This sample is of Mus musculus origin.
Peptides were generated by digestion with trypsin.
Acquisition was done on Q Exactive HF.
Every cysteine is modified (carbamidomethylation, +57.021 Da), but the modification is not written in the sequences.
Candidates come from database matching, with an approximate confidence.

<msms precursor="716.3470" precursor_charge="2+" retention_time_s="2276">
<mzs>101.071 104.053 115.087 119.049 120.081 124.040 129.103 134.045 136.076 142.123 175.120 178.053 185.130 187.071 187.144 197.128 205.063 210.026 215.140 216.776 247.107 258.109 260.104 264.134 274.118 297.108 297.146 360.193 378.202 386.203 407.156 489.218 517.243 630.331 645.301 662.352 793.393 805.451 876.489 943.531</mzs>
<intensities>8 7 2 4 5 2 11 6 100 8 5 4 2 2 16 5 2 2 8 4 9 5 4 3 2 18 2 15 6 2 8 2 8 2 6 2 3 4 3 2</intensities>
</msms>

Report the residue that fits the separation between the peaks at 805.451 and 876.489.
That is a gap of 71.038, so it matches alanine (A) (residue mass 71.037).

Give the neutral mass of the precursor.
With 1.00728 as the proton mass, (m/z − 1.00728) × 2 = 1430.679 Da.

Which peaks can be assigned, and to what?
101.071 is Q immonium | 104.053 is M immonium | 134.045 is y1+ | 136.076 is Y immonium | 187.071 is int GE | 187.144 is a2+ | 197.128 is b2-H2O+ | 215.140 is b2+ | 258.109 is int GEA | 297.108 is y2+ | 360.193 is b3-H2O+ | 378.202 is b3+ | 386.203 is int KGEA | 407.156 is y3-H2O+ | 805.451 is b7+ | 876.489 is b8+

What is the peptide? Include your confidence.
ITYLKGEAMQYD
Est. probability: 0.99
Next best: none close